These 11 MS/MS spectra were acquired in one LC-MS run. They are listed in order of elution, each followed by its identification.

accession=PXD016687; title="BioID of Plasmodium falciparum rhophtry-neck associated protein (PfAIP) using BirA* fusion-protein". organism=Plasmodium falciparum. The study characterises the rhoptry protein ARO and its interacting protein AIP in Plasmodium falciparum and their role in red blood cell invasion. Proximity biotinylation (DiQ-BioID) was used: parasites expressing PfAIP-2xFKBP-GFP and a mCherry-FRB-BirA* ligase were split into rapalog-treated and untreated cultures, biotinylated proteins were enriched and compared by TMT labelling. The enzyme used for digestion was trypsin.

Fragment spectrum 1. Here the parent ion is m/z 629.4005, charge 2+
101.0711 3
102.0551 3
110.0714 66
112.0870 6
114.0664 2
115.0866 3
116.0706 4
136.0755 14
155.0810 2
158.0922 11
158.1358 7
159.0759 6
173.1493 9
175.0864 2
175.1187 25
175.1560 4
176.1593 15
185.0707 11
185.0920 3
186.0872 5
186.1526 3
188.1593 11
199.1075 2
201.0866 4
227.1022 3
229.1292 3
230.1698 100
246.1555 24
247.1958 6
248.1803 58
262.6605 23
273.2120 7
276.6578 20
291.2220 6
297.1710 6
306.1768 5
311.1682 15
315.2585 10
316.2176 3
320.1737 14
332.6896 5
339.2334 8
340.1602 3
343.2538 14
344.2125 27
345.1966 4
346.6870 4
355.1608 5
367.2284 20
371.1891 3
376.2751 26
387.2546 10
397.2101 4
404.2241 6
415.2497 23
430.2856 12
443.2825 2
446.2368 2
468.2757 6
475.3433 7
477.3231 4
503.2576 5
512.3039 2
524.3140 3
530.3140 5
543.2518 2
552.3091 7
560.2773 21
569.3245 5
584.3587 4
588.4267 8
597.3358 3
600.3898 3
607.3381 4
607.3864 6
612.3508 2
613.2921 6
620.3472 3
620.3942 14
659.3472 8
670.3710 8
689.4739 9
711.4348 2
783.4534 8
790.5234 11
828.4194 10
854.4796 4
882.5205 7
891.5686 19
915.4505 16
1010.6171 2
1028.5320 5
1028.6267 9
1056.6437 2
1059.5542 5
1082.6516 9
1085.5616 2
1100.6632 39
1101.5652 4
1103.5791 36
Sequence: (tmt)-HTTTLVK(tmt) [85%] / something unlisted [15%]
Intensity explained: 32%
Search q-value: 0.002
Identified fragments: {"imm H": 110.0714, "whole tag": 230.1698, "a(1)": 339.2334, "b(1)": 367.2284, "y(1)": 376.2751, "y(5)-NH3^2": 387.2546, "b(2)": 468.2757, "y(2)": 475.3433, "b(3)": 569.3245, "y(3)": 588.4267, "parent-H2O^2": 620.3942, "b(4)": 670.3710, "y(4)": 689.4739, "b(5)": 783.4534, "y(5)": 790.5234, "b(6)": 882.5205, "y(6)": 891.5686}

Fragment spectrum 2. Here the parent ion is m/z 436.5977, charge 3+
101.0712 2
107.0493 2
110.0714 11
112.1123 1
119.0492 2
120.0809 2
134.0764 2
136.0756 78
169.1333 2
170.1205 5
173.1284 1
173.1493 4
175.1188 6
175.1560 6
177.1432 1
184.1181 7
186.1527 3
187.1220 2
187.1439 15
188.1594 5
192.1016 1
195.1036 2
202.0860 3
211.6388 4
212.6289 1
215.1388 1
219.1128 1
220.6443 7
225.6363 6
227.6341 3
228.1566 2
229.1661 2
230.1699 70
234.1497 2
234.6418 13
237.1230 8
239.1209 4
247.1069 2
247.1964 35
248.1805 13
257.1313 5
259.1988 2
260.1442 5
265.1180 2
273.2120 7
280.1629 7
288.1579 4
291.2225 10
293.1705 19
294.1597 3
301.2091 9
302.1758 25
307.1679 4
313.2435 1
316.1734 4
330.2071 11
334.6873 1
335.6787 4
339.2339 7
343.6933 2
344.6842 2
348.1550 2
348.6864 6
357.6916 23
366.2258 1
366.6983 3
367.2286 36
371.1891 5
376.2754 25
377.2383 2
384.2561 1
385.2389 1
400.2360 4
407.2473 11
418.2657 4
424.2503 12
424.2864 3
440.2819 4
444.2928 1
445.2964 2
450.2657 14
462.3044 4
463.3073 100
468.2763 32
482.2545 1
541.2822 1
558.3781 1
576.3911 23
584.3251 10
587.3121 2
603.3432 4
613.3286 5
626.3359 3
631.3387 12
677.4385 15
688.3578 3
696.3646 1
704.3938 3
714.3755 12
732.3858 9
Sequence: (tmt)-HTYTISK(tmt) [85%] / something unlisted [15%]
Intensity explained: 63%
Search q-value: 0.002
Identified fragments: {"imm H": 110.0714, "imm Y": 136.0756, "b(1)^2": 184.1181, "internal TI-CO": 187.1439, "internal TI": 215.1388, "b(2)-H2O^2": 225.6363, "whole tag": 230.1699, "b(2)^2": 234.6418, "internal TY-CO": 237.1230, "internal TY-H2O": 247.1069, "internal TY": 265.1180, "b(3)-H2O^2": 307.1679, "b(3)^2": 316.1734, "a(1)": 339.2339, "b(4)-H2O^2": 357.6916, "b(4)^2": 366.6983, "b(1)": 367.2286, "y(1)": 376.2754, "a(2)": 440.2819, "y(2)-H2O": 445.2964, "b(2)-H2O": 450.2657, "y(2)": 463.3073, "b(2)": 468.2763, "y(3)-H2O": 558.3781, "y(3)": 576.3911, "a(3)": 603.3432, "b(3)-H2O": 613.3286, "b(3)": 631.3387, "y(4)": 677.4385, "a(4)": 704.3938, "b(4)-H2O": 714.3755, "b(4)": 732.3858}

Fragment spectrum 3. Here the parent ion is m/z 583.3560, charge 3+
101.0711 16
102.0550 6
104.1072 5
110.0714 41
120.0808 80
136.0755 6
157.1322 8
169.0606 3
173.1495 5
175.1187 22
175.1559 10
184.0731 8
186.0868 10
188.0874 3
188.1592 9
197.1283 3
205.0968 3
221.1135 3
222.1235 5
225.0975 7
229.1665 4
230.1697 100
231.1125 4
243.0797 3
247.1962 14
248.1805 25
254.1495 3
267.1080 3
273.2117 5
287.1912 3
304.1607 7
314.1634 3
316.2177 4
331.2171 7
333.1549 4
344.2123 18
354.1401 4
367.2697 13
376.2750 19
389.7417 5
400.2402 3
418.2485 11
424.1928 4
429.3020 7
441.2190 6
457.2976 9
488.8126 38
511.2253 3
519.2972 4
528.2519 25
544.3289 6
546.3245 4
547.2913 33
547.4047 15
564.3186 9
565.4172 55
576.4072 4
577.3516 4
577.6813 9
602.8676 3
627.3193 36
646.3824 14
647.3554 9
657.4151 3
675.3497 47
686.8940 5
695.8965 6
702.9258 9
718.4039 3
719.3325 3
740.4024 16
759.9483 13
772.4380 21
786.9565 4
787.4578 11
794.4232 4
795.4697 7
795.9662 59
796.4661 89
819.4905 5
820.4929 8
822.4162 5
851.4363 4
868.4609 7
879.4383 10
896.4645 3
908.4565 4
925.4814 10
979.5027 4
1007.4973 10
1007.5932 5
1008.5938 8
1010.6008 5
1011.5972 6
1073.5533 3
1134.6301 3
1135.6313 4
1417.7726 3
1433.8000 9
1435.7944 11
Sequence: (tmt)-NISLDNEK(tmt)K(tmt) [95%]
Intensity explained: 24%
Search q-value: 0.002
Identified fragments: {"imm E": 102.0550, "whole tag": 230.1697, "a(1)": 316.2177, "b(1)": 344.2123, "y(2)^2": 367.2697, "y(1)": 376.2750, "a(2)": 429.3020, "b(2)": 457.2976, "y(4)^2": 488.8126, "b(3)": 544.3289, "y(5)^2": 546.3245, "parent-H2O^3": 577.3516, "parent-NH3^3": 577.6813, "y(6)^2": 602.8676, "y(7)^2": 646.3824, "b(4)": 657.4151, "b(8)^2": 686.8940, "y(8)^2": 702.9258, "b(5)": 772.4380}

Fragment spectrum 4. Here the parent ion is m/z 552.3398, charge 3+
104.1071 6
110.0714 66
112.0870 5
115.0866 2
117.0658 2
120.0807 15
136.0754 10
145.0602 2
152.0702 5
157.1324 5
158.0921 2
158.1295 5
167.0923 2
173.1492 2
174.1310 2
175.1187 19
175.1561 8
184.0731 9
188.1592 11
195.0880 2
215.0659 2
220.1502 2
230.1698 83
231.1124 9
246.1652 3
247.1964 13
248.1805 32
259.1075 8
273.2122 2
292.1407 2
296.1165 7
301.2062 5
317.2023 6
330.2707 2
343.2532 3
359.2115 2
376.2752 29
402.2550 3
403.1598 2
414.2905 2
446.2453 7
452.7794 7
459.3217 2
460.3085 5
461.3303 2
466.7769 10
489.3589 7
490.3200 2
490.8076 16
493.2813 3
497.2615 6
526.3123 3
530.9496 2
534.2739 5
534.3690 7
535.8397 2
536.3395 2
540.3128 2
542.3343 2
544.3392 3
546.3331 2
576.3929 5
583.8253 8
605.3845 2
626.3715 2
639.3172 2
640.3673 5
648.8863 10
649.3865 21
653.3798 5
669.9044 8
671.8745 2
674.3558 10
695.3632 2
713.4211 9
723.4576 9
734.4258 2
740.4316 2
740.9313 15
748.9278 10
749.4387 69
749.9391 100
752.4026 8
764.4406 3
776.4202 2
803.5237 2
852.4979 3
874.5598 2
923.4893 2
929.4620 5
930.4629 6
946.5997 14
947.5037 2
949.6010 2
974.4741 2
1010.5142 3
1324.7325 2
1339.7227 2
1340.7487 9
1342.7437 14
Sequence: (tmt)-SEK(tmt)EFSLK(tmt) [90%]
Intensity explained: 23%
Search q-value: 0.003
Identified fragments: {"imm F": 120.0807, "whole tag": 230.1698, "b(1)": 317.2023, "y(1)": 376.2752, "b(3)^2": 402.2550, "b(2)": 446.2453, "b(4)^2": 466.7769, "y(2)": 489.3589, "b(5)^2": 540.3128, "parent-H2O^3": 546.3331, "y(3)": 576.3929, "b(6)^2": 583.8253, "y(6)^2": 605.3845, "b(7)^2": 640.3673, "y(7)^2": 669.9044, "y(4)": 723.4576, "y(5)": 852.4979}

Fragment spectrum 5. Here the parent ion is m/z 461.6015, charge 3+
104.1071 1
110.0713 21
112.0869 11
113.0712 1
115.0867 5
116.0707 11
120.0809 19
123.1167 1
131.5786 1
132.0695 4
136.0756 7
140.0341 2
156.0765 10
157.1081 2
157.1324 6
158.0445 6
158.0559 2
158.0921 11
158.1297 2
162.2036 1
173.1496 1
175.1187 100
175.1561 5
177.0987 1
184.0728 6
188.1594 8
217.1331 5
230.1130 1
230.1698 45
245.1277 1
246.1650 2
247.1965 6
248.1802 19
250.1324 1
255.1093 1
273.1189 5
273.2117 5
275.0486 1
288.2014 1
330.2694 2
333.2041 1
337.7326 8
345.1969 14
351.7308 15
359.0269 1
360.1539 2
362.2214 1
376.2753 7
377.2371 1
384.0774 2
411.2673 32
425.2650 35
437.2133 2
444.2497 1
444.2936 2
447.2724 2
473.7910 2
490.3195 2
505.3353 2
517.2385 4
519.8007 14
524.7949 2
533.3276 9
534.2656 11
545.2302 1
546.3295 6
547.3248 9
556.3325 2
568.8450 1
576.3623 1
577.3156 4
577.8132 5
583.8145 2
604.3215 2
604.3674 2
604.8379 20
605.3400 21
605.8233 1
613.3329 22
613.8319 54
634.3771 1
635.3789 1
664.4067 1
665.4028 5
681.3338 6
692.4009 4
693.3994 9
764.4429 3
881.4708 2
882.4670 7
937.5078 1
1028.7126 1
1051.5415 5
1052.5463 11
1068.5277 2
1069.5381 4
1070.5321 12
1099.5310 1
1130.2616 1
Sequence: (tmt)-DK(tmt)FPFDR [90%]
Intensity explained: 47%
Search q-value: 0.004
Identified fragments: {"imm R-NH3": 112.0869, "imm F": 120.0809, "y(1)-H2O": 157.1081, "y(1)-NH3": 158.0921, "y(1)": 175.1187, "whole tag": 230.1698, "y(2)-NH3": 273.1189, "b(1)": 345.1969, "b(2)^2": 351.7308, "internal PFD": 360.1539, "b(3)^2": 425.2650, "y(3)": 437.2133, "b(4)^2": 473.7910, "y(4)-NH3": 517.2385, "y(6)^2": 519.8007, "y(4)": 534.2656, "b(5)^2": 547.3248, "b(6)^2": 604.8379, "b(6)^2 M+1": 605.3400, "y(5)": 681.3338}

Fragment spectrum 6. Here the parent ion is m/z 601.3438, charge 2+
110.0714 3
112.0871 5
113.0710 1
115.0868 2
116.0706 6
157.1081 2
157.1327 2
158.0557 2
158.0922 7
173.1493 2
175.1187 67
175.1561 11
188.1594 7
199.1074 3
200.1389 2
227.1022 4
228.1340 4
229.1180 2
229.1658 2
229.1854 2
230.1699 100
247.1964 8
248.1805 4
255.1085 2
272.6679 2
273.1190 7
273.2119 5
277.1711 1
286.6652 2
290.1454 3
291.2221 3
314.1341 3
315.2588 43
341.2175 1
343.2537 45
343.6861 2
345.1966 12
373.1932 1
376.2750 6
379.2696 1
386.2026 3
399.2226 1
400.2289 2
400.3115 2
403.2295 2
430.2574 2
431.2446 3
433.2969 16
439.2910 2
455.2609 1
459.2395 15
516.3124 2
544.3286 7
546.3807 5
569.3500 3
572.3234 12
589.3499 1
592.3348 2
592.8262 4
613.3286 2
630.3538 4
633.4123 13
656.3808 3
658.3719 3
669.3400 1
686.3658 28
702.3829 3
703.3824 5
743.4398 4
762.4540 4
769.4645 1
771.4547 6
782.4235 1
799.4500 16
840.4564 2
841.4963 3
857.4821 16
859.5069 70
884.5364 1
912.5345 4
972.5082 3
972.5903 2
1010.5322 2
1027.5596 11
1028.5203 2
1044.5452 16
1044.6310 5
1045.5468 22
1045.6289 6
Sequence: (tmt)-DNINLLDR [99%]
Intensity explained: 49%
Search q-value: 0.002
Identified fragments: {"imm R-NH3": 112.0871, "y(1)-H2O": 157.1081, "y(1)-NH3": 158.0922, "y(1)": 175.1187, "whole tag": 230.1699, "y(2)-NH3": 273.1190, "y(2)": 290.1454, "internal INL": 341.2175, "b(1)": 345.1966, "y(3)-NH3": 386.2026, "y(3)": 403.2295, "a(2)": 431.2446, "internal NINL": 455.2609, "b(2)": 459.2395, "y(4)": 516.3124, "a(3)": 544.3286, "b(3)": 572.3234, "parent-H2O^2": 592.3348, "parent-NH3^2": 592.8262, "y(5)-NH3": 613.3286, "y(5)": 630.3538, "a(4)": 658.3719, "b(4)-NH3": 669.3400, "b(4)": 686.3658, "y(6)": 743.4398, "a(5)": 771.4547, "b(5)-NH3": 782.4235, "b(5)": 799.4500, "y(7)-NH3": 840.4564, "y(7)": 857.4821, "a(6)": 884.5364, "b(6)": 912.5345, "b(7)-NH3": 1010.5322, "b(7)": 1027.5596}

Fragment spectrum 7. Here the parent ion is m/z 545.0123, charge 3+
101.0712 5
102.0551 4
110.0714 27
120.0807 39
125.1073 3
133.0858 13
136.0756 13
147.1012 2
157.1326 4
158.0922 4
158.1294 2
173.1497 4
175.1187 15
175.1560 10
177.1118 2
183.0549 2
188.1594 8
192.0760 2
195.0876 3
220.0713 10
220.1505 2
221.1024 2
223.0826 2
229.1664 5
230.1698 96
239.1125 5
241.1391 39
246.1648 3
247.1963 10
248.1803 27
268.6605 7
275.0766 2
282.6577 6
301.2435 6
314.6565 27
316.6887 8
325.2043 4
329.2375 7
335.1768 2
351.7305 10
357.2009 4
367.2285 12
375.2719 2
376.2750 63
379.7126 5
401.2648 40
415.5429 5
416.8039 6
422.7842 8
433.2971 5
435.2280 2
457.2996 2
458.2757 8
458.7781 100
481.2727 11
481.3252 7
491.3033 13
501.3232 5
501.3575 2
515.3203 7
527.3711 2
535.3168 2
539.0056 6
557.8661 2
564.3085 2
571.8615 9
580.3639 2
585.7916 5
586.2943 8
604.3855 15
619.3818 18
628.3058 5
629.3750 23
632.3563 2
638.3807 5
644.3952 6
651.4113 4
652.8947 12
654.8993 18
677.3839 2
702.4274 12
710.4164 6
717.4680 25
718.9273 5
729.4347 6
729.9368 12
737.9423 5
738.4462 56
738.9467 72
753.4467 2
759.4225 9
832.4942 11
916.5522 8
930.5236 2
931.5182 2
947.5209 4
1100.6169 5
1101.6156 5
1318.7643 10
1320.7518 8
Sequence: (tmt)-VK(tmt)DDILDK(tmt) [98%]
Intensity explained: 38%
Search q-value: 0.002
Identified fragments: {"whole tag": 230.1698, "a(1)": 301.2435, "b(1)": 329.2375, "y(1)": 376.2750, "b(3)^2": 401.2648, "b(4)^2": 458.7781, "y(2)": 491.3033, "b(5)^2": 515.3203, "parent-H2O^3": 539.0056, "b(6)^2": 571.8615, "y(3)": 604.3855, "b(7)^2": 629.3750, "y(7)^2": 652.8947, "y(4)": 717.4680, "y(5)": 832.4942, "b(4)": 916.5522, "y(6)": 947.5209}

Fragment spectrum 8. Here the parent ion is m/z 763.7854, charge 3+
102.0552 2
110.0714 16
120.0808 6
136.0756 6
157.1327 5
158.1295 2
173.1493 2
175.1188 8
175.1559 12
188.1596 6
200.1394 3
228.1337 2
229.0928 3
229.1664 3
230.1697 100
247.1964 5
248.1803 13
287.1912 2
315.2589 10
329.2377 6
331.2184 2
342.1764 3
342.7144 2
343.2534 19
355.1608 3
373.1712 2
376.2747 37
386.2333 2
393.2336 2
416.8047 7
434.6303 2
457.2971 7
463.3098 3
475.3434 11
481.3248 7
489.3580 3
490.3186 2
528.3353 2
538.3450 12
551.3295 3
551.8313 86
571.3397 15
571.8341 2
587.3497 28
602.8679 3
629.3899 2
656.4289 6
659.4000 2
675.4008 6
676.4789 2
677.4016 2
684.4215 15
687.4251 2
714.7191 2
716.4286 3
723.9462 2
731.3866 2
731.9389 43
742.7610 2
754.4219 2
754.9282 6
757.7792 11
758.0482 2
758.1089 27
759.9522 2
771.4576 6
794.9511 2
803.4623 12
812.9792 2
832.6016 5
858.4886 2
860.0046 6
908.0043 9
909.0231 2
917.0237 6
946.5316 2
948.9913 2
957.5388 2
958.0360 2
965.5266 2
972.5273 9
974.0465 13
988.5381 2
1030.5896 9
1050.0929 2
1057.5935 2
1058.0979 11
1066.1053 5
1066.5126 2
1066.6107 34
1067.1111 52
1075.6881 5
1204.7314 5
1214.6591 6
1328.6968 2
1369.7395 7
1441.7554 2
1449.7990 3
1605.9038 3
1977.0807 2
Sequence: (tmt)-INNISSNIENEK(tmt)VK(tmt) [99%]
Intensity explained: 46%
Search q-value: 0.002
Identified fragments: {"imm E": 102.0552, "whole tag": 230.1697, "a(1)": 315.2589, "internal NNI": 342.1764, "b(1)": 343.2534, "y(1)": 376.2747, "y(3)^2": 416.8047, "b(2)": 457.2971, "y(2)": 475.3434, "y(4)^2": 481.3248, "y(5)^2": 538.3450, "b(3)": 571.3397, "y(6)^2": 602.8679, "a(4)": 656.4289, "b(4)": 684.4215, "y(8)^2": 716.4286, "b(5)-NH3": 754.4219, "parent-H2O^3": 757.7792, "parent-NH3^3": 758.1089, "y(9)^2": 759.9522, "b(5)": 771.4576, "y(10)-NH3^2": 794.9511, "y(10)^2": 803.4623, "y(3)": 832.6016, "b(6)": 858.4886, "y(11)^2": 860.0046, "b(12)^2": 908.0043, "y(12)^2": 917.0237, "b(13)^2": 957.5388, "b(13)^2 M+1": 958.0360, "y(13)-NH3^2": 965.5266, "b(7)": 972.5273, "y(13)^2": 974.0465, "y(5)": 1075.6881, "y(6)": 1204.7314, "b(9)": 1214.6591, "b(10)": 1328.6968, "y(10)": 1605.9038}

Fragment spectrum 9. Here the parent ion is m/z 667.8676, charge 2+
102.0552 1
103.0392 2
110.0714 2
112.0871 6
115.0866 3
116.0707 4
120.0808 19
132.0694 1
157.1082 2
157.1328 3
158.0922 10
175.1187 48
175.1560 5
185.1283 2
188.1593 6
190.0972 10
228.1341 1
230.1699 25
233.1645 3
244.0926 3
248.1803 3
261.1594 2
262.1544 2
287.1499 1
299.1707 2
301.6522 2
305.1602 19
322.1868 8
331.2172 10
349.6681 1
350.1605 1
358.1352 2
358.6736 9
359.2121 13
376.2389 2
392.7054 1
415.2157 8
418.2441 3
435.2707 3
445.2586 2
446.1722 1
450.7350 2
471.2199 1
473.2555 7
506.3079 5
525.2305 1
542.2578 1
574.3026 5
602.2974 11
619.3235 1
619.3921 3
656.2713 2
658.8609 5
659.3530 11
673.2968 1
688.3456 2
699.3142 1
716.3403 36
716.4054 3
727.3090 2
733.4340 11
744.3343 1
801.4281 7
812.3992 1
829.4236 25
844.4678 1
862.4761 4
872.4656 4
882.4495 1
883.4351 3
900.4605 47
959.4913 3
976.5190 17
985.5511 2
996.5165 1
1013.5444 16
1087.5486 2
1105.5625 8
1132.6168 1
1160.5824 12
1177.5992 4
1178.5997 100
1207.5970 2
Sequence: (tmt)-ENENLAIFR [99%]
Intensity explained: 67%
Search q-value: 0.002
Identified fragments: {"imm E": 102.0552, "imm R-NH3": 112.0871, "imm F": 120.0808, "y(1)-H2O": 157.1082, "internal LA-CO": 157.1328, "y(1)-NH3": 158.0922, "y(1)": 175.1187, "internal LA": 185.1283, "internal NL": 228.1341, "whole tag": 230.1699, "internal IF-CO": 233.1645, "internal NE": 244.0926, "internal IF": 261.1594, "internal NLA": 299.1707, "y(2)-NH3": 305.1602, "y(2)": 322.1868, "a(1)": 331.2172, "internal NEN": 358.1352, "b(1)": 359.2121, "y(3)-NH3": 418.2441, "y(3)": 435.2707, "a(2)": 445.2586, "internal NENL": 471.2199, "b(2)": 473.2555, "y(4)": 506.3079, "a(3)": 574.3026, "b(3)": 602.2974, "y(5)": 619.3921, "parent-H2O^2": 658.8609, "parent-NH3^2": 659.3530, "a(4)": 688.3456, "b(4)-NH3": 699.3142, "b(4)": 716.3403, "y(6)-NH3": 716.4054, "y(6)": 733.4340, "a(5)": 801.4281, "b(5)-NH3": 812.3992, "b(5)": 829.4236, "y(7)-H2O": 844.4678, "y(7)": 862.4761, "a(6)": 872.4656, "b(6)-H2O": 882.4495, "b(6)-NH3": 883.4351, "b(6)": 900.4605, "y(8)-NH3": 959.4913, "y(8)": 976.5190, "a(7)": 985.5511, "b(7)-NH3": 996.5165, "b(7)": 1013.5444}

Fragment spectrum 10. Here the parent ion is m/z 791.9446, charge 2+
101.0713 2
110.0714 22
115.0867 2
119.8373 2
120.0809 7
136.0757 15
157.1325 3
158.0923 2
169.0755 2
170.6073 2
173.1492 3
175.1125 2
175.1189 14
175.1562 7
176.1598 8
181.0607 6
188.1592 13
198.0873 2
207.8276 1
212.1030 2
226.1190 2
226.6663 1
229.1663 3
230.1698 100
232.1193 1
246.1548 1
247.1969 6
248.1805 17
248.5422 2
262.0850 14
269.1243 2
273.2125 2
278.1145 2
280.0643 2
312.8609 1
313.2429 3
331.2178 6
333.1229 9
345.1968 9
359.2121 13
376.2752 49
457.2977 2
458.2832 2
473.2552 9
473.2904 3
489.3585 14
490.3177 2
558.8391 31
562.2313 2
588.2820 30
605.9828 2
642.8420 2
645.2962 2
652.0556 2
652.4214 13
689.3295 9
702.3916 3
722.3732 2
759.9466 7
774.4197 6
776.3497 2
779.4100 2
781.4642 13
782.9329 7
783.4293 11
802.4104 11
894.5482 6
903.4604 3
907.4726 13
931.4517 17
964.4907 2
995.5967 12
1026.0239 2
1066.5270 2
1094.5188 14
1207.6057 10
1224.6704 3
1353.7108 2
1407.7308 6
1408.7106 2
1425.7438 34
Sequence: (tmt)-ENDTLEYLK(tmt) [99%]
Intensity explained: 55%
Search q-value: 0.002
Identified fragments: {"imm Y": 136.0757, "whole tag": 230.1698, "a(1)": 331.2178, "b(1)": 359.2121, "y(1)": 376.2752, "b(2)": 473.2552, "y(2)": 489.3585, "b(3)": 588.2820, "y(3)": 652.4214, "b(4)": 689.3295, "a(5)": 774.4197, "y(4)": 781.4642, "parent-H2O^2": 782.9329, "parent-NH3^2": 783.4293, "b(5)": 802.4104, "y(5)": 894.5482, "a(6)": 903.4604, "b(6)": 931.4517, "y(6)": 995.5967, "a(7)": 1066.5270, "b(7)": 1094.5188, "b(8)": 1207.6057, "y(8)": 1224.6704}

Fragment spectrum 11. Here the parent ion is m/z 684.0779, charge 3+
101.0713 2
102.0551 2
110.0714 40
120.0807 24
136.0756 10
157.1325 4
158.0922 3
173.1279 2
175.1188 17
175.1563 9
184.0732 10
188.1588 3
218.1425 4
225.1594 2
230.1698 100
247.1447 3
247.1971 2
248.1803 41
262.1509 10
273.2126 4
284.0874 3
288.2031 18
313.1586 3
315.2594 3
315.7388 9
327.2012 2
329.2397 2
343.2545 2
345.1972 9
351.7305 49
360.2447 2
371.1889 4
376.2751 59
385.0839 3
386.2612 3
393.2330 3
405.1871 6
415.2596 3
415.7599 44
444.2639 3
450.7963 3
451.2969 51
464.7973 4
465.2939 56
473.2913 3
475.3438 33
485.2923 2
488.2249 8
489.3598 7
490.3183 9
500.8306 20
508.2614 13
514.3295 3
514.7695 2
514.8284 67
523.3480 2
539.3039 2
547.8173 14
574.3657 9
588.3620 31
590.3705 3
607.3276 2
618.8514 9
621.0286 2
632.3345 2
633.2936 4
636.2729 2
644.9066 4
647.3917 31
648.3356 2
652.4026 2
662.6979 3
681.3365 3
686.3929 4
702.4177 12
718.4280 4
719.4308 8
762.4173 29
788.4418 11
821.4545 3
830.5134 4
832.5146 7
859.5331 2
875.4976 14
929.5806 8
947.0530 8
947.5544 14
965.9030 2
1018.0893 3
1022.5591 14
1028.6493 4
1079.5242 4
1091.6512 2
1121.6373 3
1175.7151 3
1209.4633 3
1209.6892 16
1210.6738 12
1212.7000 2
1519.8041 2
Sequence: (tmt)-K(tmt)DQVVFIDGDVK(tmt) [99%]
Intensity explained: 53%
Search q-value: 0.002
Identified fragments: {"imm Q": 101.0713, "imm F": 120.0807, "whole tag": 230.1698, "internal VF": 247.1447, "internal QVV": 327.2012, "b(2)^2": 351.7305, "y(1)": 376.2751, "b(3)^2": 415.7599, "b(4)^2": 465.2939, "y(2)": 475.3438, "b(5)^2": 514.8284, "b(6)^2": 588.3620, "y(3)": 590.3705, "b(7)^2": 644.9066, "y(4)": 647.3917, "b(8)^2": 702.4177, "y(5)": 762.4173, "b(10)^2": 788.4418, "b(3)": 830.5134, "y(6)": 875.4976, "b(4)": 929.5806, "b(5)": 1028.6493, "y(8)": 1121.6373, "b(6)": 1175.7151}